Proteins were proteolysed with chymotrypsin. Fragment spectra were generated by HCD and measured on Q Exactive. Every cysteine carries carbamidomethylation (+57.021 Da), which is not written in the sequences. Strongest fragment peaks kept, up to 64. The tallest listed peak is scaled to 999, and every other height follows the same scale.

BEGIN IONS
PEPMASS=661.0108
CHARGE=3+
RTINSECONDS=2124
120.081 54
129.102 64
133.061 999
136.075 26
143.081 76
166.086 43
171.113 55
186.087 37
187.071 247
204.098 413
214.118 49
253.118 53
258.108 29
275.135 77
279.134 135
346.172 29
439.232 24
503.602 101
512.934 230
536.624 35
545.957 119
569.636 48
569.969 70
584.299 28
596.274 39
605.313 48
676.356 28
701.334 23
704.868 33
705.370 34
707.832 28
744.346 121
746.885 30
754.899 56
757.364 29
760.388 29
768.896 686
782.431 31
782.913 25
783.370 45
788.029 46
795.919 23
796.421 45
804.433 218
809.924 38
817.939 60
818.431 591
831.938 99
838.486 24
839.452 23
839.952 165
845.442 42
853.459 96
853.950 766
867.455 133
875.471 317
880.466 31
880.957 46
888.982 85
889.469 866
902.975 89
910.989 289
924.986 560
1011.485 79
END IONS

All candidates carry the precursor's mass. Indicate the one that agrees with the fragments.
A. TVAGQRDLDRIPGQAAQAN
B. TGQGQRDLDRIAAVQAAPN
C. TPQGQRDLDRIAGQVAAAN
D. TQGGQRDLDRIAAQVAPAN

Answer: C

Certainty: 99%
Peak labels: 133.06 is y1 | 889.47 is b17^2 | 853.95 is b16^2 | 768.90 is b14^2 | 818.43 is b15^2 | 924.99 is b18^2 | 204.10 is y2 | 187.07 is y2-NH3 | 1011.49 is b9 | 275.14 is y3 | 143.08 is internal-AA | 171.11 is a2 | 214.12 is internal-AAA | 880.96 is b17-NH3^2 | 783.37 is b7 | 845.44 is b16-NH3^2 | 809.92 is b15-NH3^2 | 186.09 is y2-H2O | 705.37 is b13^2 isotope | 704.87 is b13^2 | 880.47 is b17-H2O^2 | 346.17 is y4 | 258.11 is y3-NH3 | 760.39 is b14-NH3^2 | 584.30 is b10^2 | 676.36 is b12^2